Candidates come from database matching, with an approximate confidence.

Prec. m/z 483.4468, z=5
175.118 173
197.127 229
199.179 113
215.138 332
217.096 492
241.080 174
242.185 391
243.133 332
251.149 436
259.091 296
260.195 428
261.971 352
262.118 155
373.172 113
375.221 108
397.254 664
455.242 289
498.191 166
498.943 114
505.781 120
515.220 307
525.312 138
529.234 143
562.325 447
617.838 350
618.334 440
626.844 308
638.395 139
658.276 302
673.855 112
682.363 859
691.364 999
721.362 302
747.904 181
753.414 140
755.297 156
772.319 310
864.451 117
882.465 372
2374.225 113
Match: FNERDQEIEELKEDLQHLK
Estimated probability: 0.99
Not ruled out: none
Modified residues: none | Mass error: +2.3 ppm | Bonds covered: 12 of 18 | Neutral mass: 2412.198 Da | Stretches of unproven order: F1-N2, E3-E7, L18-K19
What each peak is: 215.138: EI-CO internal, 241.080: EE-H2O internal, 242.185: y(2)-H2O, 243.133: EI internal, 251.149: HL internal, 259.091: EE internal, 260.195: y(2), 262.118: b(2), 373.172: KED internal, 375.221: y(9)^3, 397.254: y(3), 498.943: y(12)^3, 505.781: y(8)^2, 515.220: NERD internal, 525.312: y(4), 529.234: ERDQ internal, 562.325: y(9)^2, 617.838: y(10)-H2O^2, 618.334: y(10)-NH3^2, 626.844: y(10)^2, 638.395: y(5), 682.363: y(11)-H2O^2, 691.364: y(11)^2, 747.904: y(12)^2, 753.414: y(6), 864.451: y(7)-H2O, 882.465: y(7)

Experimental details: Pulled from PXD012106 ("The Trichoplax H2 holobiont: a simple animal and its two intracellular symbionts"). Sample origin: Trichoplax sp. H2. Digestion protease: trypsin. Fragmentation by HCD; spectra measured on Q Exactive.